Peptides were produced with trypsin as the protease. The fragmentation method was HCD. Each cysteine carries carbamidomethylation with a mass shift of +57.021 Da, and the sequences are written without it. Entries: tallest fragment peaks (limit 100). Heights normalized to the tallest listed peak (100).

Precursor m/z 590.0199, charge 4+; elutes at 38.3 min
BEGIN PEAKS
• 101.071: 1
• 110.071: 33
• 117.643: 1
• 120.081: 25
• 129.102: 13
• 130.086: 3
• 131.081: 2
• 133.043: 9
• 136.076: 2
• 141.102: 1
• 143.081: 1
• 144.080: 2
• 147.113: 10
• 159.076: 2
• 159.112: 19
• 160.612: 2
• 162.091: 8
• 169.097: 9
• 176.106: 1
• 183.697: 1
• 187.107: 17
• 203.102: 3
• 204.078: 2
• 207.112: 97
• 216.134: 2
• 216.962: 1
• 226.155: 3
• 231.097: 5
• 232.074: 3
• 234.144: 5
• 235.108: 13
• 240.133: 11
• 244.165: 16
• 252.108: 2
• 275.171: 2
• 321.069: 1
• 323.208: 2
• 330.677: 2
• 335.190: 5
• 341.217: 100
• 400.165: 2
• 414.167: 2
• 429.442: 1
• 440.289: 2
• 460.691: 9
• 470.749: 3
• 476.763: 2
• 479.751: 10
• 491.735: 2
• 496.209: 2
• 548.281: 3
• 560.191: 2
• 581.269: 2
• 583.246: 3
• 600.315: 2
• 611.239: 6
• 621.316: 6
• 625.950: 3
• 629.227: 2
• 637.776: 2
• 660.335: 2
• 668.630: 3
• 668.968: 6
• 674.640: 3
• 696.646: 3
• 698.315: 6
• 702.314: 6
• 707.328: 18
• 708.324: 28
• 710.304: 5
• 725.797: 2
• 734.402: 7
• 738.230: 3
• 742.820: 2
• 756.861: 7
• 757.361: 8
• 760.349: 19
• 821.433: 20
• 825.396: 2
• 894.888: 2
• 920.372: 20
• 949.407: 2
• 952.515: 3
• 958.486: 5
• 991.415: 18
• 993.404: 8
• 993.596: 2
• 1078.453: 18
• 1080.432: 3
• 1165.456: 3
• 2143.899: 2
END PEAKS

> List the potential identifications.
SFTEENHVSACHHSISAQTSK, very strong

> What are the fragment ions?
m/z 207.112: a2
m/z 110.071: immonium H
m/z 708.324: y19^3+
m/z 120.081: immonium F
m/z 821.433: y8
m/z 159.112: internal VS-CO
m/z 707.328: y13^2+
m/z 187.107: internal VS
m/z 129.102: y1-H2O
m/z 235.108: b2
m/z 479.751: y9^2+
m/z 147.113: y1
m/z 133.043: immonium C(cam)
m/z 169.097: internal VS-H2O
m/z 757.361: y14^2+ iso1
m/z 734.402: y7
m/z 756.861: y14^2+
m/z 621.316: y6
m/z 698.315: y13-H2O^2+
m/z 335.190: y3
m/z 234.144: y2
m/z 231.097: internal TE
m/z 958.486: y9
m/z 130.086: y1-NH3
m/z 470.749: y9-H2O^2+
m/z 232.074: internal AC
m/z 203.102: internal TE-CO
m/z 548.281: y10^2+
m/z 674.640: y18^3+
m/z 414.167: b7-H2O^2+
m/z 204.078: internal AC-CO
m/z 252.108: internal NH
m/z 825.396: y15^2+
m/z 131.081: internal SA-CO
m/z 159.076: internal SA
m/z 216.134: y2-H2O
m/z 101.071: immonium Q